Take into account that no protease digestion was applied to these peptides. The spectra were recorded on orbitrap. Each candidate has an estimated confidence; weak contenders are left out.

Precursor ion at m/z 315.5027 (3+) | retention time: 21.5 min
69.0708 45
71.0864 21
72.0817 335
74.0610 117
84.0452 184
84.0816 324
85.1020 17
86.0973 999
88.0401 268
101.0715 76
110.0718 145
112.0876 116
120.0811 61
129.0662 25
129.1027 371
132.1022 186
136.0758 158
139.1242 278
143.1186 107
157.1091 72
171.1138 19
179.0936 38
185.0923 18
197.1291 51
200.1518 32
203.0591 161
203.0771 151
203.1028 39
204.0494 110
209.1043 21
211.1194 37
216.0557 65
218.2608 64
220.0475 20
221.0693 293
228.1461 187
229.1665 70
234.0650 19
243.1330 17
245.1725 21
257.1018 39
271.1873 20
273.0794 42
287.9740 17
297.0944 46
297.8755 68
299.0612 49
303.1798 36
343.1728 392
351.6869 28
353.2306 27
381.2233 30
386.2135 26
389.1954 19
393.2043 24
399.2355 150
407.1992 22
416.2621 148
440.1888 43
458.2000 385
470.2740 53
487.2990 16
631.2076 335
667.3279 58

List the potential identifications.
  RADDARQL (99%)

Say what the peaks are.
86.0973 = immonium L/I, 343.1728 = b3, 458.2000 = b4, 88.0401 = immonium D, 228.1461 = b2, 132.1022 = y1, 84.0452 = immonium Q-NH3, 399.2355 = y3-NH3, 416.2621 = y3, 112.0876 = immonium R-NH3, 101.0715 = immonium Q, 667.3279 = b6-H2O, 470.2740 = y4-NH3, 440.1888 = b4-H2O, 211.1194 = b2-NH3, 200.1518 = a2, 407.1992 = b7^2, 243.1330 = y2-NH3, 487.2990 = y4

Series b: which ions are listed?
b2, b3, b4 and b7.